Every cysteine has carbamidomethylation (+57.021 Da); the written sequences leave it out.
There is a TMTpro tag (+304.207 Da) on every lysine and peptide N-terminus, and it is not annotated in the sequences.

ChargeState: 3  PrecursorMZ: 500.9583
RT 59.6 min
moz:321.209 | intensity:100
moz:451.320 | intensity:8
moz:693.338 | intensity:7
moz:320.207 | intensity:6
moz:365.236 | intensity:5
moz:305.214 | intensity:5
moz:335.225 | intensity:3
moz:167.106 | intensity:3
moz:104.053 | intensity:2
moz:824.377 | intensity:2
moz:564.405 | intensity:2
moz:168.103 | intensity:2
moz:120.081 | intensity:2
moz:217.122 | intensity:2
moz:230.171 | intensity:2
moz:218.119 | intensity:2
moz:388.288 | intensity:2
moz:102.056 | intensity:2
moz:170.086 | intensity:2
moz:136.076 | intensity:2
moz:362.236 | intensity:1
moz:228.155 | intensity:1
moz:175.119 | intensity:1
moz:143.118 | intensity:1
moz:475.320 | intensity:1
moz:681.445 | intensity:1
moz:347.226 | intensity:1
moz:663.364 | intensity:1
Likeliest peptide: GDTDMLLK
Assignment confidence: 0.90
Mass error: +1.1 ppm | Intensity explained: 17% | Precursor neutral mass: 1499.853 Da | Order not shown by the fragments: D2-D4
Labelled peaks:
m/z 104.05: imm M
m/z 305.21: tag ion
m/z 362.24: b1
m/z 451.32: y1
m/z 564.41: y2
m/z 693.34: b4
m/z 824.38: b5

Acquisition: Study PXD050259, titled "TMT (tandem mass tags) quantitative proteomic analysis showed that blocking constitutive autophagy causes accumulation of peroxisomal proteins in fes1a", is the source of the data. Sample origin: Arabidopsis thaliana. The sample: material: seedlings; medium: MS solid medium. The proteins underwent trypsin digestion. The measurements used Q Exactive HF as the mass spectrometer and HCD for fragmentation.